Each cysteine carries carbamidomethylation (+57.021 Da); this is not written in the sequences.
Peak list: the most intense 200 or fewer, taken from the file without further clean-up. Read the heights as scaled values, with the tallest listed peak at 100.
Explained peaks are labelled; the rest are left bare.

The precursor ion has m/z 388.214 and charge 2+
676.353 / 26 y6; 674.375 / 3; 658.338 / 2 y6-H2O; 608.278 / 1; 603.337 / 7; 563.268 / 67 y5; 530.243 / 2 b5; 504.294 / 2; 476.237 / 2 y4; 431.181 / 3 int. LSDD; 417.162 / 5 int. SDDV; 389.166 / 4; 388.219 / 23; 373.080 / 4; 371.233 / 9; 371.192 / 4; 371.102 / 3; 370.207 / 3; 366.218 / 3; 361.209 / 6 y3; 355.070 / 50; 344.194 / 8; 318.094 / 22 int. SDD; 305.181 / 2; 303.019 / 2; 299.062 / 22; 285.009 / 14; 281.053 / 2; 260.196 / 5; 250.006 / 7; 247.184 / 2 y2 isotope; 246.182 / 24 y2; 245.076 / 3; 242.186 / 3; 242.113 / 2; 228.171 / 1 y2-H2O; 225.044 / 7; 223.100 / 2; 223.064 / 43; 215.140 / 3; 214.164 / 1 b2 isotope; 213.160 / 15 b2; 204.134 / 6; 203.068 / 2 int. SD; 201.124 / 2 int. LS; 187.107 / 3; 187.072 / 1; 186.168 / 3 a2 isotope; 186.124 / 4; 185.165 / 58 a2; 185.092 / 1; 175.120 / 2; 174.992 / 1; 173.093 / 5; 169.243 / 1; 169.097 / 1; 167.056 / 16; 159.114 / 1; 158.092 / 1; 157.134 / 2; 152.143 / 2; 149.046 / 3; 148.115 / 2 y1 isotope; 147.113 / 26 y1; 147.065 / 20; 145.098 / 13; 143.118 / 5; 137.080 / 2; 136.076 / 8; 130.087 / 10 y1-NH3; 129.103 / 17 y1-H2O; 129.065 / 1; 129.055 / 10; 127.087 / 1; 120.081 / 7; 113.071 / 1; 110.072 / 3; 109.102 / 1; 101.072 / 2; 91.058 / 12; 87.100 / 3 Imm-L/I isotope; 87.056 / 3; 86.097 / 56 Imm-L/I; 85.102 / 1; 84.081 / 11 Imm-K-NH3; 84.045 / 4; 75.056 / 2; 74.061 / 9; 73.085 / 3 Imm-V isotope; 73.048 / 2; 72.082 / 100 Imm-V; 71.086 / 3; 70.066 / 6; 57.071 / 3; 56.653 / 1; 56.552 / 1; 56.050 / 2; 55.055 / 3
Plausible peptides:
1) VLSDDVK, probability 0.99
Chemical formula: C33H58N8O13 | Monoisotopic mass: 774.4123 Da | Intensity explained: 53% | Backbone bonds with an ion: 6 of 6 | Observed mass: 774.413 Da

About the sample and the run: The sample under study is from Flavobacterium johnsoniae. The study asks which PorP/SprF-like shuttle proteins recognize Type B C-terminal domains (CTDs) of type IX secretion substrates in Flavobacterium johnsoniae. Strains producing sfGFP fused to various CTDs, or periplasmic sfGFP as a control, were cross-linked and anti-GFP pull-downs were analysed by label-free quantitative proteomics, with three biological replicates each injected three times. Cleaved with trypsin. Data were collected on Q Exactive Plus. Fragment peaks have been charge-reduced to 1+ wherever their charge could be determined.